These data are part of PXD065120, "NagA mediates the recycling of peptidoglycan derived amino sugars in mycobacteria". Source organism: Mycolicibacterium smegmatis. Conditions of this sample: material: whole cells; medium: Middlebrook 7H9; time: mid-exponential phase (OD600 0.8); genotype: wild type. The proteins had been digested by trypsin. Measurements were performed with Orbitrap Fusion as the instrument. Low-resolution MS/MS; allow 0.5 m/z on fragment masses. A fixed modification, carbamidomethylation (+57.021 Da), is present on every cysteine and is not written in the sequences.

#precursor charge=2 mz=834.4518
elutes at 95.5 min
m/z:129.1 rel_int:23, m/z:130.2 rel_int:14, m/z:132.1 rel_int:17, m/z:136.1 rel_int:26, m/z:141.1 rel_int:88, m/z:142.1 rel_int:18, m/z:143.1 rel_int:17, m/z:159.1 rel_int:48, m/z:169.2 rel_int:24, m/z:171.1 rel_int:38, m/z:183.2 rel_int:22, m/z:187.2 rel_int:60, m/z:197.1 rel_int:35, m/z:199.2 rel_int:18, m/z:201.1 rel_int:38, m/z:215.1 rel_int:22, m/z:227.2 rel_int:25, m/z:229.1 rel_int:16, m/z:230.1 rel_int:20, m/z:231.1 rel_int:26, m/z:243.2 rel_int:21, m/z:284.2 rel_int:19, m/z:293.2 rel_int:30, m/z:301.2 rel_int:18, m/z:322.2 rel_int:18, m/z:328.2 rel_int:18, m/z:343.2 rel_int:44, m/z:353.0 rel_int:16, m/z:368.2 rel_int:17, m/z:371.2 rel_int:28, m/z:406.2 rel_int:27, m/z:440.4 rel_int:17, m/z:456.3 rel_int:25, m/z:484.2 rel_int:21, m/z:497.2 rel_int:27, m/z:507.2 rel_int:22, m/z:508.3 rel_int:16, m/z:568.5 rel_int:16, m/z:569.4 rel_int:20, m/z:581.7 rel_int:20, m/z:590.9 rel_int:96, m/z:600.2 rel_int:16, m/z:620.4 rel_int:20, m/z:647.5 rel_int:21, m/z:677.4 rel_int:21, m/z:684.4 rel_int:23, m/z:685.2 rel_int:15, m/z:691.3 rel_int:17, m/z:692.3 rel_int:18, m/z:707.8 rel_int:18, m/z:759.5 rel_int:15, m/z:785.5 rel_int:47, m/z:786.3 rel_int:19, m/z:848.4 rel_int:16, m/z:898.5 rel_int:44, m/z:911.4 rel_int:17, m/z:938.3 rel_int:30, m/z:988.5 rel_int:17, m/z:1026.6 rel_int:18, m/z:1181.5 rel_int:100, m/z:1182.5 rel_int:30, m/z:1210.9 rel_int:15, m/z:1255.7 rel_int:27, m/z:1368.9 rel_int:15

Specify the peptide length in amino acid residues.
15 residues.

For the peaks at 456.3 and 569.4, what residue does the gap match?
gap=113.1; residue=leucine or isoleucine (L/I); residue mass=113.1

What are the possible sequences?
1. VAELDNQLTDLLAPR - secure, 99%

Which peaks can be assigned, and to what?
171.1 → b2
343.2 → y3
456.3 → y4
569.4 → y5
684.4 → y6
785.5 → y7
786.3 → y7 13C
898.5 → y8
1026.6 → y9
1255.7 → y11
1368.9 → y12

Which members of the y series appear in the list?
y3, y4, y5, y6, y7, y8, y9, y11 and y12.

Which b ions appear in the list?
b2.

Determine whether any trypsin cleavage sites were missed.
The peptide contains none.